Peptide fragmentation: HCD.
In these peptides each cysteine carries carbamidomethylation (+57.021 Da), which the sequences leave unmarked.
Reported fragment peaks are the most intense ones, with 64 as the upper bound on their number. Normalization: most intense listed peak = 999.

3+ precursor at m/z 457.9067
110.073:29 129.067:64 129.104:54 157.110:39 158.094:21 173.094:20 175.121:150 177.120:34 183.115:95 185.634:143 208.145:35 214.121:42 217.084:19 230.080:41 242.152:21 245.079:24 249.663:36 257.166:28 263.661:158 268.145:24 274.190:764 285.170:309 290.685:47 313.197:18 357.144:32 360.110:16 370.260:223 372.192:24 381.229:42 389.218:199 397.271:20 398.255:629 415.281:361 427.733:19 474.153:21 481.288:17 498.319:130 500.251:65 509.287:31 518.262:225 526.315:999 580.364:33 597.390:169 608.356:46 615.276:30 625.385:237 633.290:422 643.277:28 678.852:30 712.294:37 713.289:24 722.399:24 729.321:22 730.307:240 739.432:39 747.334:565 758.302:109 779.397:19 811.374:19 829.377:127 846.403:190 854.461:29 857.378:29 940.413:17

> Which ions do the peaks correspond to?
157.110 → y1-H2O
158.094 → y1-NH3
175.121 → y1
214.121 → internal VN
217.084 → internal DE-CO
230.080 → internal ND
242.152 → internal QI
245.079 → internal DE
257.166 → y2-NH3
263.661 → b4^2+
268.145 → b2-NH3
274.190 → y2
285.170 → b2
313.197 → b5^2+
360.110 → internal DED
370.260 → a3
372.192 → y3-NH3
381.229 → b3-NH3
389.218 → y3
398.255 → b3
427.733 → b7^2+
474.153 → internal NDED
498.319 → a4
500.251 → y4-H2O
509.287 → b4-NH3
518.262 → y4
526.315 → b4
597.390 → a5
608.356 → b5-NH3
615.276 → y5-H2O
625.385 → b5
633.290 → y5
722.399 → b6-NH3
729.321 → y6-H2O
730.307 → y6-NH3
739.432 → b6
747.334 → y6
829.377 → y7-NH3
846.403 → y7
854.461 → b7

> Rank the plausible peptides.
RQIQVNDEDVR [99%]